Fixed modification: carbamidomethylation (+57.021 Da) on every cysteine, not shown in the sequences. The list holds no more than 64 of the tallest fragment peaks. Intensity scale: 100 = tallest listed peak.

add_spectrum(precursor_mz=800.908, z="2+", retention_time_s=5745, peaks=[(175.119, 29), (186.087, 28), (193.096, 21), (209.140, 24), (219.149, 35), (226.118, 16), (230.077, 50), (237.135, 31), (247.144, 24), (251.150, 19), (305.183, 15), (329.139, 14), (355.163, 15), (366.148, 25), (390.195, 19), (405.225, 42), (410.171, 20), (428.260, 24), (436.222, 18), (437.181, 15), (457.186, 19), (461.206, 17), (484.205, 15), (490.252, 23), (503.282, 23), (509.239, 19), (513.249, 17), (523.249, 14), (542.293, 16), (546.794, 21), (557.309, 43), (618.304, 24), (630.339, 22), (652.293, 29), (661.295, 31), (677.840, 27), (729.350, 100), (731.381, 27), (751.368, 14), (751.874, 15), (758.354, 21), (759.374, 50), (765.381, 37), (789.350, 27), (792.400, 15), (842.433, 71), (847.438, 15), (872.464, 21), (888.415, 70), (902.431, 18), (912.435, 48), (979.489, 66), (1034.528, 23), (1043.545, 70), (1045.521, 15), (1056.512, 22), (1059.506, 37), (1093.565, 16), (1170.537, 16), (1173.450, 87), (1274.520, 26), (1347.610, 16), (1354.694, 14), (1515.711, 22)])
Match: VFFDLHIGDEPVGR
ID confidence: 0.99
Modified residues: none; Theoretical neutral mass: 1599.8045 Da; Cleavages seen: 9 of 13; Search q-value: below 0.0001; Organism: Cricetulus griseus; Order not shown by the fragments: F3-D4, G8-D9, P11-G13
Assigned peaks: 729.35 = y(7), 842.43 = y(8), 979.49 = y(9), 759.37 = b(6), 557.31 = y(5), 219.15 = a(2), 175.12 = y(1), 677.84 = y(12)^2, 247.14 = b(2), 428.26 = y(4), 490.25 = y(9)^2, 872.46 = b(7), 546.79 = y(10)^2, 410.17 = internal FFD, 509.24 = b(4), 513.25 = internal FDLH, 792.40 = parent-NH3^2, 751.87 = y(13)^2+i, 1354.69 = y(12), 751.37 = y(13)^2

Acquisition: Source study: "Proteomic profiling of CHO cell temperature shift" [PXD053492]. This one is from Cricetulus griseus. Conditions of this sample: strain: CHO-K1 (monoclonal antibody producing); material: cells; medium: SFM-II; treatment: temperature shift to 31 °C. The proteins were cleaved with trypsin. Instrument used: Orbitrap Eclipse. Fragmentation used: HCD.